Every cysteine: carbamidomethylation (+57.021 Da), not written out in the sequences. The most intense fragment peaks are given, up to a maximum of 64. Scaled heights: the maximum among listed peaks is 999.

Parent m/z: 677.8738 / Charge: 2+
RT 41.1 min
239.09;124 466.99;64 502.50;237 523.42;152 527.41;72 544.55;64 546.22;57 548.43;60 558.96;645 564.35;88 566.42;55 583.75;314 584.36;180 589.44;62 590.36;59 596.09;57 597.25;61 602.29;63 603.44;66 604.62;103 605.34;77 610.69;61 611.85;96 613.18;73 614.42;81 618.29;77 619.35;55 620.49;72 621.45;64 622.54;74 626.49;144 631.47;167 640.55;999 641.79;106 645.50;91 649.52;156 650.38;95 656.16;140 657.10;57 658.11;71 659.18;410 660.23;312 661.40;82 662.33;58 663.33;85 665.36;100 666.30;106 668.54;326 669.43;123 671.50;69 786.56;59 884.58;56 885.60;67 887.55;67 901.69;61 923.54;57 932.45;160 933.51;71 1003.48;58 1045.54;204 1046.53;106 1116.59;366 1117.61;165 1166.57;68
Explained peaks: y2 (239.09) | b10^2 (523.42) | b11^2 (558.96) | b12^2 (640.55) | b6-H2O (659.18) | precursor-H2O^2 (668.54) | b9 (932.45) | b9 isotope (933.51) | b10 (1045.54) | b10 isotope (1046.53) | b11 (1116.59) | b11 isotope (1117.61)
Suggested sequence: LIHEPSAALLAYG
Match confidence: 95%
Next best: none
Modifications: none | Chemical formula: C63H99N15O18 | Precursor mass error: +2.8 ppm | Matched intensity: 43% | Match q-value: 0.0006 | Peptide ends: one end was not made by the enzyme | Order not shown by the fragments: L1-L9

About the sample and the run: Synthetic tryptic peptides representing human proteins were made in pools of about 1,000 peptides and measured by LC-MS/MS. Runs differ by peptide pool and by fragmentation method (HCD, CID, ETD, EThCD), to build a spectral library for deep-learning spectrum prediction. Instrument: Orbitrap Fusion ETD; fragmentation: CID. Low-resolution MS/MS; allow 0.5 m/z on fragment masses. No biological sample was used; the peptides were synthesised.